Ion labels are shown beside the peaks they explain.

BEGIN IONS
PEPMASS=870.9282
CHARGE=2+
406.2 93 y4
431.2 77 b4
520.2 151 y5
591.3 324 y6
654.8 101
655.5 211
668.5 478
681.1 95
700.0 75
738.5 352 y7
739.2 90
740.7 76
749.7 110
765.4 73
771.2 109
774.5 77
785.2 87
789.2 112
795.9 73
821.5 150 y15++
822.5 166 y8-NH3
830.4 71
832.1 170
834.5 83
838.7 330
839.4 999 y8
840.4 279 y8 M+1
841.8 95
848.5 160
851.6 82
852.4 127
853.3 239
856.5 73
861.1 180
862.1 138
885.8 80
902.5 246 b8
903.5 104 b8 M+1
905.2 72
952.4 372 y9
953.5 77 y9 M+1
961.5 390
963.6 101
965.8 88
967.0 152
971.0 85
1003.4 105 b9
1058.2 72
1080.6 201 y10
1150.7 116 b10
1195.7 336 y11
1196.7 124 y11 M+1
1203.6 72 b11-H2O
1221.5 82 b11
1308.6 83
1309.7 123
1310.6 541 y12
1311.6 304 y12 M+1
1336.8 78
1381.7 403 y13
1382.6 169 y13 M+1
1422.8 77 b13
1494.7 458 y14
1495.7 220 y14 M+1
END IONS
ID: VM[Oxidation]LADDQITFANSATK
How sure: 99%
Molecular formula: C74H121N19O27S
Calculated mass: 1739.8400 Da
Cleavages seen: 13 of 15
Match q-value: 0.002
Neutral mass: 1739.842 Da
Peptide ends: one end was not made by the enzyme
Stretches of unproven order: A14-K16

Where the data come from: Origin (species): Ceratopteris richardii. Sample conditions: run type: fraction series; material: frond extract; extract: native extract, size exclusion chromatography. The protein sample was treated with trypsin for digestion. Mass spectrometer: Orbitrap Fusion. Fragment tolerance: 0.5 m/z.